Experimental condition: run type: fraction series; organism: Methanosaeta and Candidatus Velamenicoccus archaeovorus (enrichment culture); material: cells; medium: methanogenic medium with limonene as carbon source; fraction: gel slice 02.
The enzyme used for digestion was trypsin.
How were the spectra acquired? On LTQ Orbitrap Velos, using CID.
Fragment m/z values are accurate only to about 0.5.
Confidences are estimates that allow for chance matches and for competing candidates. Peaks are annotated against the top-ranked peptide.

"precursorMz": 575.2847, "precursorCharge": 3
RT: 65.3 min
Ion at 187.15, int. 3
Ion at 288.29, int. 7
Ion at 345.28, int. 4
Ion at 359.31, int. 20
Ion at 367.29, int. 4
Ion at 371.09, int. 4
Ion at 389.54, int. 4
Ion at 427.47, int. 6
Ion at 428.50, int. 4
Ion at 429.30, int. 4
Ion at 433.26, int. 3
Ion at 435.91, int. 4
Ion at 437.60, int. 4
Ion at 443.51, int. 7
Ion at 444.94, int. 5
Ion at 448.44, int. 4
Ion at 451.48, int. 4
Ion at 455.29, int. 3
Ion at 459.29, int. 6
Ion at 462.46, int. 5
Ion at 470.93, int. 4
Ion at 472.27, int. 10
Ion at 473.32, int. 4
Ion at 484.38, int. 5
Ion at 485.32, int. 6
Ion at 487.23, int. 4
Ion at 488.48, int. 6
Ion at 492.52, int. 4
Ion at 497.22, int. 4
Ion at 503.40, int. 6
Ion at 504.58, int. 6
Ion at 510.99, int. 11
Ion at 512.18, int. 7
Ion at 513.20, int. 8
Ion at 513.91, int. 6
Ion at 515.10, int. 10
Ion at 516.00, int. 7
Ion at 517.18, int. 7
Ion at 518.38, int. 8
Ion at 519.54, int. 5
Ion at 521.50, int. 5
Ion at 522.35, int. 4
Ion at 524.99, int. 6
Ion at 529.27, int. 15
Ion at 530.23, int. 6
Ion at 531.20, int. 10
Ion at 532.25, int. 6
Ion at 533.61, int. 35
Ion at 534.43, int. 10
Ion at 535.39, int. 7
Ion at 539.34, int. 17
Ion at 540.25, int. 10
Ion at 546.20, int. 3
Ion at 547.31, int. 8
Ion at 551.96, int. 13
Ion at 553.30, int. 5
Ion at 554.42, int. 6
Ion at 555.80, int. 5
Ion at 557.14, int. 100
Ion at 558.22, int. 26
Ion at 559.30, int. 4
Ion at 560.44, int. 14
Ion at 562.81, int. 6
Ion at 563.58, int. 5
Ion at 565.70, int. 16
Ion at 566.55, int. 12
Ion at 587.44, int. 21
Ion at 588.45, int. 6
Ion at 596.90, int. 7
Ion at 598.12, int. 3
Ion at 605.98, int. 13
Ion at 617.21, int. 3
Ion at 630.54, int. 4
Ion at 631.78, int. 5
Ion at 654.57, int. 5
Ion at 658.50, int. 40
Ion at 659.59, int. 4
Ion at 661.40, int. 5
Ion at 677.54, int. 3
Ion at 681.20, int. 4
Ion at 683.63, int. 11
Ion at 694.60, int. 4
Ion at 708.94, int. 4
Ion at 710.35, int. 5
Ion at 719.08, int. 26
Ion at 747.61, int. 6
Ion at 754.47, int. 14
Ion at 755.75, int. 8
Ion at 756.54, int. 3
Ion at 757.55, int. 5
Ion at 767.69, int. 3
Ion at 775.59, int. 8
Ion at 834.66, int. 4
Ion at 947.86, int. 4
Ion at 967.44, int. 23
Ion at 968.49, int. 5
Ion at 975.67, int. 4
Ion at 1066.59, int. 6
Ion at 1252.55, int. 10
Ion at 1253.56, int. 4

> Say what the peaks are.
658.50 (y6), 533.61 (b9^2), 719.08 (b13^2), 967.44 (b8), 587.44 (y5), 359.31 (y3), 560.44 (b10-H2O^2 or b5), 683.63 (b12^2), 472.27 (y4), 1252.55 (b11), 775.59 (b14^2), 288.29 (y2), 1066.59 (b9), 588.45 (y5 isotope), 968.49 (b8 isotope), 757.55 (y7), 659.59 (y6 isotope), 473.32 (y4 isotope), 1253.56 (b11 isotope)

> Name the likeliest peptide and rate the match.
TETIDYDEVADLALR
Posterior probability: 99%
Other candidates: none found

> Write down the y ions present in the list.
y2, y3, y4, y5, y6 and y7.